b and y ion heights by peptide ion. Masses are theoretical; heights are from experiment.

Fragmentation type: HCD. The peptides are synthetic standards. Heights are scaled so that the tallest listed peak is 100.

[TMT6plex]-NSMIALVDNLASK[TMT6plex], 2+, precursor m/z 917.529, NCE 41
[344.213, 37%] [b1]
[376.276, 36%] [y1]
[431.245, 69%] [b2]
[463.308, 49%] [y2]
[534.345, 22%] [y3]
[562.286, 100%] [b3]
[675.370, 68%] [b4]
[702.410, 2%] [y11++]
[746.407, 94%] [b5]
[761.472, 30%] [y5]
[859.491, 43%] [b6]
[876.499, 21%] [y6]
[958.559, 13%] [b7]
[975.567, 13%] [y7]
[1073.586, 21%] [b8]
[1088.651, 8%] [y8]
[1159.688, 12%] [y9]
[1187.629, 11%] [b9]
[1272.772, 5%] [y10]
[1300.713, 4%] [b10]
[1371.750, 2%] [b11]
[1403.813, 1%] [y11]
[1490.845, 1%] [y12]

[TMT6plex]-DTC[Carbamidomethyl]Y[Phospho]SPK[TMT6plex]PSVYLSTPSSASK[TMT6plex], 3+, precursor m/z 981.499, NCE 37
[345.197, 35%] [b1]
[376.276, 30%] [y1]
[403.234, 7%] [y6++]
[446.245, 6%] [b2]
[463.308, 29%] [y2]
[534.345, 14%] [y3]
[606.275, 12%] [b3]
[621.377, 13%] [y4]
[695.828, 79%] [b7++]
[708.409, 11%] [y5]
[787.870, 7%] [b9++]
[805.462, 100%] [y6]
[837.404, 11%] [b10++]
[849.305, 10%] [b4]
[906.509, 23%] [y7]
[918.936, 24%] [b11++]
[936.337, 14%] [b5]
[975.478, 38%] [b12++]
[993.541, 40%] [y8]
[1004.080, 10%] [y15++]
[1047.596, 5%] [y16++]
[1106.625, 15%] [y9]
[1269.689, 19%] [y10]
[1368.757, 5%] [y11]
[1390.648, 7%] [b7]
[1552.842, 18%] [y13]

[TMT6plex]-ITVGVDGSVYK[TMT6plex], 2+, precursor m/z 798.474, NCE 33
[343.254, 73%] [b1]
[376.276, 41%] [y1]
[444.302, 52%] [b2]
[539.339, 42%] [y2]
[543.370, 37%] [b3]
[600.392, 30%] [b4]
[627.351, 2%] [y10++]
[638.407, 12%] [y3]
[699.460, 27%] [b5]
[725.440, 9%] [y4]
[782.461, 100%] [y5]
[814.487, 75%] [b6]
[871.509, 5%] [b7]
[897.488, 42%] [y6]
[958.541, 12%] [b8]
[996.556, 9%] [y7]
[1053.578, 41%] [y8]
[1057.609, 11%] [b9]
[1152.646, 16%] [y9]
[1220.672, 7%] [b10]
[1253.694, 42%] [y10]

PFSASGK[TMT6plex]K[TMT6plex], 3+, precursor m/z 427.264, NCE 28
[245.128, 8%] [b2]
[332.160, 3%] [b3]
[376.276, 6%] [y1]
[395.781, 6%] [y3++]
[439.297, 16%] [y4++]
[452.758, 1%] [b7++]
[474.816, 18%] [y5++]
[518.332, 100%] [y6++]
[591.866, 56%] [y7++]

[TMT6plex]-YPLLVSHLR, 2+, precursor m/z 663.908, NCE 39
[175.119, 38%] [y1]
[288.203, 4%] [y2]
[393.234, 75%] [b1]
[425.262, 4%] [y3]
[467.795, 3%] [y8++]
[490.286, 3%] [b2]
[512.294, 7%] [y4]
[520.311, 7%] [b7++]
[576.853, 4%] [b8++]
[603.370, 15%] [b3]
[611.362, 9%] [y5]
[716.454, 24%] [b4]
[724.446, 7%] [y6]
[815.523, 15%] [b5]
[837.531, 6%] [y7]
[902.555, 21%] [b6]
[934.583, 100%] [y8]
[1039.614, 4%] [b7]

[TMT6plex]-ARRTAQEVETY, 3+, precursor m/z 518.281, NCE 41
[182.081, 42%] [y1]
[283.129, 13%] [y2]
[301.207, 2%] [b1]
[307.208, 2%] [b3++]
[393.251, 6%] [b5++]
[457.280, 16%] [b6++]
[521.801, 100%] [b7++]
[571.336, 18%] [b8++]
[635.857, 31%] [b9++]
[686.381, 2%] [b10++]

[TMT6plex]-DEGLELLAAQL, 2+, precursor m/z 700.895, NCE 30
[260.160, 33%] [y2]
[331.198, 13%] [y3]
[345.197, 2%] [b1]
[402.235, 5%] [y4]
[474.240, 3%] [b2]
[515.319, 3%] [y5]
[644.345, 9%] [b4]
[773.388, 55%] [b5]
[886.472, 100%] [b6]
[999.556, 48%] [b7]
[1070.593, 47%] [b8]
[1141.630, 43%] [b9]

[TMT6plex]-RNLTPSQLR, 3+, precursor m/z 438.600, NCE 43
[175.119, 76%] [y1]
[193.639, 35%] [b1++]
[250.661, 38%] [b2++]
[288.203, 9%] [y2]
[300.677, 8%] [y5++]
[307.203, 8%] [b3++]
[357.727, 33%] [b4++]
[386.271, 6%] [b1]
[406.253, 4%] [b5++]
[416.262, 13%] [y3]
[449.769, 23%] [b6++]
[500.314, 13%] [b2]
[503.294, 45%] [y4]
[513.798, 12%] [b7++]
[600.346, 100%] [y5]
[613.398, 3%] [b3]
[701.394, 7%] [y6]
[714.446, 3%] [b4]
[814.478, 4%] [y7]
[898.531, 3%] [b6]
[928.521, 5%] [y8]

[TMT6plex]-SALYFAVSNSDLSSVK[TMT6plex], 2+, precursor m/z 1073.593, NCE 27
[317.202, 18%] [b1]
[376.276, 95%] [y1]
[388.239, 34%] [b2]
[475.344, 24%] [y2]
[501.323, 87%] [b3]
[562.376, 27%] [y3]
[649.408, 35%] [y4]
[664.387, 89%] [b4]
[762.492, 67%] [y5]
[811.455, 75%] [b5]
[877.519, 14%] [y6]
[882.492, 72%] [b6]
[964.551, 20%] [y7]
[981.561, 100%] [b7]
[1068.593, 24%] [b8]
[1078.594, 28%] [y8]
[1165.626, 85%] [y9]
[1182.636, 9%] [b9]
[1264.695, 36%] [y10]
[1269.668, 6%] [b10]
[1335.732, 37%] [y11]
[1384.695, 27%] [b11]
[1482.800, 28%] [y12]
[1497.779, 7%] [b12]
[1584.811, 5%] [b13]
[1645.864, 12%] [y13]
[1758.948, 3%] [y14]
[1770.911, 6%] [b15]